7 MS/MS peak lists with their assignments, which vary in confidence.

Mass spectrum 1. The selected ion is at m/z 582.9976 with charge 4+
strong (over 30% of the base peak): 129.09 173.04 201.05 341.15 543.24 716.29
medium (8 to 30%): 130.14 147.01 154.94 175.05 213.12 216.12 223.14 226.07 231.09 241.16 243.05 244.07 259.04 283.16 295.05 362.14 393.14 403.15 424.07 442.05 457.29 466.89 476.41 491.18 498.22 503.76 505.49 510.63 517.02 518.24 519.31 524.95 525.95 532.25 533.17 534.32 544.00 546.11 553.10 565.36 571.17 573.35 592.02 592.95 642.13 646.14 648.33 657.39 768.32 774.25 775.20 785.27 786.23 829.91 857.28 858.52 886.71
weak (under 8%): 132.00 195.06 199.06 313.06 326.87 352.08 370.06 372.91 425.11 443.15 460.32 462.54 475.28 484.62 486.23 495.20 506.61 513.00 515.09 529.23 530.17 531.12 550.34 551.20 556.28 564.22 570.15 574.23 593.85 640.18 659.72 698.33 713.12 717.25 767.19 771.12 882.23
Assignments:
- a2, 173.04
- y1-H2O, 129.09
- y10-H3PO4++, 543.24
- b2, 201.05
- y6, 716.29
- y11++ or b7-H2O, 642.13
- y4, 491.18
- y3, 362.14
- y1, 147.01
- b5-H2O, 498.22
- y6 13C, 717.25
- b13++, 659.72
Sequence: AEEEGGSEEEVGDKS[+79.9663]PQESKK, high
Residues whose order the peaks leave open: A1-E2, E3-D13, K14-S15, P16-Q17, S19-K20

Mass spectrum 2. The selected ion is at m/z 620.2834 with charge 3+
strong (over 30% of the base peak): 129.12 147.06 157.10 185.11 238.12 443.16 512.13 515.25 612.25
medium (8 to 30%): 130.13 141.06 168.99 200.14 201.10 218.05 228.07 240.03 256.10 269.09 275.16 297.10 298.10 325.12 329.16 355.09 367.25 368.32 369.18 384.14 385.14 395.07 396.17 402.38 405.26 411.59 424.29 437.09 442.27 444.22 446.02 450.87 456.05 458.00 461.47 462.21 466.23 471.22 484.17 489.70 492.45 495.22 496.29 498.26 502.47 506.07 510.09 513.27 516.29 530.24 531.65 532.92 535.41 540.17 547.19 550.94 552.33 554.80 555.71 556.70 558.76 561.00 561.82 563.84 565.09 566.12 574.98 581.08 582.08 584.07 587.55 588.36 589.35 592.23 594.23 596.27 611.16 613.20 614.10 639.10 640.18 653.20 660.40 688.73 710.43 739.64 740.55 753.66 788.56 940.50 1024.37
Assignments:
- y1-H2O, 129.12
- a2, 157.10
- y5, 443.16
- b2, 185.11
- b11-H3PO4++ or y6-H3PO4, 512.13
- y1, 147.06
- b16-H3PO4+++, 515.25
- b3-H2O, 238.12
- y2, 218.05
- b3, 256.10
- y3, 275.16
- y5 13C, 444.22
- a3, 228.07
- b4-H2O, 325.12
- b5, 442.27
Sequence: SPASVKS[+79.9663]PSEAKS[+79.9663]PAGAK, fairly high
Residues whose order the peaks leave open: S1-P2, S4-V5, K6-S13, P14-A15

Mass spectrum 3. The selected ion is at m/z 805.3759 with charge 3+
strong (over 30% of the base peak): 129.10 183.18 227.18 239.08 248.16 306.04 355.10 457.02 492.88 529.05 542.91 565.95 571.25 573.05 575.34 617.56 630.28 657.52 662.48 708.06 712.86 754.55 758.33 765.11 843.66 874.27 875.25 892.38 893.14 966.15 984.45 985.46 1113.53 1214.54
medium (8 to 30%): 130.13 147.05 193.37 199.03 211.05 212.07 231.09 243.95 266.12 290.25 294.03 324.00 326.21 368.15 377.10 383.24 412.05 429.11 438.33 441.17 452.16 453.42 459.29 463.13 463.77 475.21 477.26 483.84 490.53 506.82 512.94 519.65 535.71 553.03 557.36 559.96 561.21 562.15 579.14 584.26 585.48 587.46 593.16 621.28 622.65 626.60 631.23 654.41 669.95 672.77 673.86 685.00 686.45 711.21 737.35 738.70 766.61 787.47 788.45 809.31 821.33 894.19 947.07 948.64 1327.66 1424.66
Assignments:
- y9, 984.45
- y2, 248.16
- y7, 758.33
- b2, 239.08
- y6, 630.28
- y13++, 712.86
- y14-H3PO4++, 754.55
- y1-H2O, 129.10
- y11, 1214.54
- b6++, 355.10
- y9++, 492.88
- y10, 1113.53
- y2-NH3, 231.09
- y6 13C, 631.23
- b3, 368.15
- b7, 809.31
- b5, 579.14
- y3, 377.10
- y1, 147.05
- y10++, 557.36
- b5-H2O, 561.21
- y13, 1424.66
- b5++, 290.25
- a2, 211.05
- y12, 1327.66
Sequence: HTEPNETT[+79.9663]PLTEPEKGPVETK, fairly high
Residues whose order the peaks leave open: H1-T2, P4-N5, P13-E14, G16-V18

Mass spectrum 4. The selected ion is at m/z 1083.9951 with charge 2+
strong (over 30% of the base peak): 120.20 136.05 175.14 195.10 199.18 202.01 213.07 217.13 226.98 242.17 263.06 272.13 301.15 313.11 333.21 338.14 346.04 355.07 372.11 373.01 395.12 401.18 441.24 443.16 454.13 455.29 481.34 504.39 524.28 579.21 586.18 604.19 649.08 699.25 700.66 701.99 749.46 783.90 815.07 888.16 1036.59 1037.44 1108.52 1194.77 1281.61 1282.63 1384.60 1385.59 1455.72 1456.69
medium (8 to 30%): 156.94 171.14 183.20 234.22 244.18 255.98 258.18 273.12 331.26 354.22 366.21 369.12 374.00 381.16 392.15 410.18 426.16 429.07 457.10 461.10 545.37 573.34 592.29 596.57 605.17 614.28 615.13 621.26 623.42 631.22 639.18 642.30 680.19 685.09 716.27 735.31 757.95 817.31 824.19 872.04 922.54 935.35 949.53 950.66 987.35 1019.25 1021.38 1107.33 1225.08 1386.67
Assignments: none
Sequence: unassigned

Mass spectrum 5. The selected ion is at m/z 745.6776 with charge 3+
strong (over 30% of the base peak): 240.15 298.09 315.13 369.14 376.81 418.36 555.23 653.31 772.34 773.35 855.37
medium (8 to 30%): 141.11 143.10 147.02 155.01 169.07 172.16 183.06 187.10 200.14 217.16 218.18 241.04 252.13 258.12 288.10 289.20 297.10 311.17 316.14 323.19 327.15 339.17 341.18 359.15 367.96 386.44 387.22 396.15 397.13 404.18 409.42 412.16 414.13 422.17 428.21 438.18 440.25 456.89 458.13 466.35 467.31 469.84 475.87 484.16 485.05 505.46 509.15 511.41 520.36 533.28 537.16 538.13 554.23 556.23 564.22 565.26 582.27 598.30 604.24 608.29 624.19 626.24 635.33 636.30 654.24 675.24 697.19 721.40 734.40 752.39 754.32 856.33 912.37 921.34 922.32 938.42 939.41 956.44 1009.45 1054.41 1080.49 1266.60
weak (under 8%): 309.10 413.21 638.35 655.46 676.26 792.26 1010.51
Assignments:
- y8, 772.34
- b7, 653.31
- b8++, 376.81
- y8 13C, 773.35
- y9-H3PO4, 855.37
- b3, 315.13
- b3-NH3, 298.09
- b7 13C, 654.24
- b3-H2O, 297.10
- y6, 604.24
- b4-H2O, 396.15
- b4, 414.13
- y4, 404.18
- b2-NH3, 183.06
- y5, 533.28
- y3, 289.20
- b6, 582.27
- y7, 675.24
- y9-H3PO4 13C, 856.33
- y10-H3PO4, 956.44
- b8, 752.39
- b2 or y2-H2O, 200.14
- y1, 147.02
- b6-H2O, 564.22
- y8-H2O, 754.32
- y10, 1054.41
- b21++ or y21-H2O++, 1009.45
- a6 or y11-H2O++, 554.23
- b11++, 520.36
- y7 13C, 676.26
- y16++, 792.26
Sequence: QADVPAAVTDAAATT[+79.9663]PAAEDAAK, fairly high
Residues whose order the peaks leave open: Q1-D3, P5-A6, T9-A11, T14-T15

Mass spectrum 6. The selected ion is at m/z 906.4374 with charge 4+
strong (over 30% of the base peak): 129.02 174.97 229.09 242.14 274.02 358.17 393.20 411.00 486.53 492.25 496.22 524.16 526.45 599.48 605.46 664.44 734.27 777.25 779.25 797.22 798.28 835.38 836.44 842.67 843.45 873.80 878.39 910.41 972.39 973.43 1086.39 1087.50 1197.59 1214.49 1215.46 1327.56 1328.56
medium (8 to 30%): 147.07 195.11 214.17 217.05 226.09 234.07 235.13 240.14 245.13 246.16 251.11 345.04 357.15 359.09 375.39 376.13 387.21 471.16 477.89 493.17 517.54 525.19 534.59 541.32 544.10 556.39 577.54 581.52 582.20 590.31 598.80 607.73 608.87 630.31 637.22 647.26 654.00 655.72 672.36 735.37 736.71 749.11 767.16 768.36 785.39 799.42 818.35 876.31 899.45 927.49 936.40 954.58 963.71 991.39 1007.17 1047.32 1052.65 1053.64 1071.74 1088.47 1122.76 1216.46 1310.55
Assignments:
- y11, 1327.56
- y9, 1086.39
- y7, 835.38
- b3, 274.02
- b8, 797.22
- b5, 524.16
- y10, 1214.49
- y8, 972.39
- y9 13C, 1087.50
- y11 13C, 1328.56
- y6, 734.27
- y10 13C, 1215.46
- y4, 492.25
- y3, 393.20
- b9, 910.41
- y1 or b2, 174.97
- y5, 605.46
- y11++, 664.44
- b8-H2O, 779.25
- y8 13C, 973.43
- b8 13C, 798.28
- y18++, 1071.74
- y3-NH3, 376.13
- b11++, 577.54
- y10++, 607.73
- b4, 387.21
- y11-NH3, 1310.55
- y6 13C, 735.37
- y16++ or b25+++, 963.71
- b5 13C, 525.19
- y15++, 899.45
- y4 13C, 493.17
Sequence: ACVIHGTDLKDFT[+79.9663]SEQIDEILQNHTEIVFAR, low; or ACVIHGTDLKDFTS[+79.9663]EQIDEILQNHTEIVFAR, low

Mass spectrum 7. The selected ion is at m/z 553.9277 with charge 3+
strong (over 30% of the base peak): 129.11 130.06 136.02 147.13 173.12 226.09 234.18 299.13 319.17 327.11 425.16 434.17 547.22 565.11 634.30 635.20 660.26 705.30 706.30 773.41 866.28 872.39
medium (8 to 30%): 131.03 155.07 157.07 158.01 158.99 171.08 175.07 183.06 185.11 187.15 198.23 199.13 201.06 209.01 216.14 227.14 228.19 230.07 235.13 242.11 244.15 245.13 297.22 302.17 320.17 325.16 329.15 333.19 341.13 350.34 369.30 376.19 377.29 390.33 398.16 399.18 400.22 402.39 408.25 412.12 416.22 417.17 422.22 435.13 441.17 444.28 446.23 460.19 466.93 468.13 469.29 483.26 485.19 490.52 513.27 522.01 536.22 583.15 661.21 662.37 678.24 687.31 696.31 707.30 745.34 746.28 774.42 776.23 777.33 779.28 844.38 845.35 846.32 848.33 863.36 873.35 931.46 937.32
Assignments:
- y3, 319.17
- y6, 634.30
- y4, 434.17
- y7, 705.30
- y5, 547.22
- b2-H2O, 226.09
- b3, 425.16
- b12-H3PO4++ or b5-H2O, 565.11
- y7 13C, 706.30
- b3-H3PO4, 327.11
- y6 13C, 635.20
- y1, 175.07
- b5 or y12++, 583.15
- b7-H2O, 779.28
- y4 13C, 435.13
- b6-H2O, 678.24
- b4-H3PO4, 398.16
- b5-H3PO4, 485.19
- y7-H2O, 687.31
- b6, 696.31
- y9, 863.36
- y3-NH3, 302.17
- b7-H3PO4++, 350.34
- y1-H2O, 157.07
- a2, 216.14
- y2-NH3, 245.13
- b2, 244.15
Sequence: SRT[+79.9663]ASLTSAASIDGSR, medium; or SRTAS[+79.9663]LTSAASIDGSR, very low; or S[+79.9663]RTASLTSAASIDGSR, very low

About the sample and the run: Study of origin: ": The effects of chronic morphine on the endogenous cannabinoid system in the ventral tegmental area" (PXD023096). Organism: Rattus norvegicus. The study asks how repeated (sustained) morphine exposure alters the endogenous cannabinoid system in the rat ventral tegmental area. Ventral tegmental area tissue from rats given morphine or saline twice daily for five days was compared by label-free proteomics: eight rats, each lane cut into seven gel slices. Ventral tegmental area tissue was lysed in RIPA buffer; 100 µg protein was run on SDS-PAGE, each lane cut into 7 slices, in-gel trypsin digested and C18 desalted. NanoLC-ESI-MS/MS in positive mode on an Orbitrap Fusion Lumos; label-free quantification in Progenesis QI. Spectra were acquired on Orbitrap Fusion Lumos. Fragment masses are of low resolution, good to about 0.5 m/z.